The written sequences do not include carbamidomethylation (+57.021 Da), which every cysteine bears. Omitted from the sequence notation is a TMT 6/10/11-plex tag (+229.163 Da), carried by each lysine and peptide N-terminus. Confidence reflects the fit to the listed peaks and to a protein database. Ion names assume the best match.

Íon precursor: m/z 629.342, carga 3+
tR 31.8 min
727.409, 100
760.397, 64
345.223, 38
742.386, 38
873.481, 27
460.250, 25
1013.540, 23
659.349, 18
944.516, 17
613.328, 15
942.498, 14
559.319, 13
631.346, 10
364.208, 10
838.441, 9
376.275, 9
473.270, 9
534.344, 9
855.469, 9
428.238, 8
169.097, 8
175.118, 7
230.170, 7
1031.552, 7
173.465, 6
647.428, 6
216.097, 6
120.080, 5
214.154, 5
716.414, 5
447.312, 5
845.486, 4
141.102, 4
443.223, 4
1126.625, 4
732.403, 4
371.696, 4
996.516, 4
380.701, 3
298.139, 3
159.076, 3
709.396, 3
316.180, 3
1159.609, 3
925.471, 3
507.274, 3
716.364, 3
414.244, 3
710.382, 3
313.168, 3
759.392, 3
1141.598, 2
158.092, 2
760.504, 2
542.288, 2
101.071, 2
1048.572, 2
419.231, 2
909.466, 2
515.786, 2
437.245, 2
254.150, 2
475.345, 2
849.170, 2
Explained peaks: 175.118 = y(1), 345.223 = y(3), 460.250 = y(4), 559.319 = y(5), 727.409 = y(7), 364.208 = y(7)^2, 855.469 = y(8), 428.238 = y(8)^2, 942.498 = y(9), 1013.540 = y(10), 507.274 = y(10)^2, 1126.625 = y(11), 473.270 = b(2), 659.349 = b(3), 760.397 = b(4), 873.481 = b(5), 944.516 = b(6), 1031.552 = b(7), 1159.609 = b(8), 158.092 = y(1)-NH3, 443.223 = y(4)-NH3, 542.288 = y(5)-NH3, 613.328 = y(6)-NH3, 710.382 = y(7)-NH3, 838.441 = y(8)-NH3, 925.471 = y(9)-NH3, 996.516 = y(10)-NH3, 742.386 = b(4)-H2O, 1141.598 = b(8)-H2O, 732.403 = a(4), 845.486 = a(5), 141.102 = internal PA-CO, 159.076 = internal AS, 169.097 = internal PA, 216.097 = internal SQ, 101.071 = imm Q, 230.170 = cleaved tag
Proposed peptides: {"GWWTLASQPAVN[+0.9840]GLR": "99%"}
Mods: deamidation on N12
Elemental formula: C84[13C]4H133N22[15N]O23
Calculated monoisotopic mass: 1885.0049 Da
Explained intensity: 83%
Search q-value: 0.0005
From protein: Methylenetetrahydrofolate reductase-like protein (CTHT_0065570, G0SG99)
Precursor neutral mass: 1885.004 Da
Stretches of unproven order: G1-W2, P9-A10, G13-L14

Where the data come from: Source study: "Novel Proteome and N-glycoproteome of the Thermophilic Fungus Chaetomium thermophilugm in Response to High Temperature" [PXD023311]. The sample was taken from Thermochaetoides thermophila. Conditions of this sample: strain: CGMCC 3.17990; material: mycelium; medium: CCM medium; time: 3 days growth; temperature: 30, 50 and 55 °C mixed in one TMT set; fraction: 5. The protease used was trypsin. Instrument: Q Exactive Plus, HCD.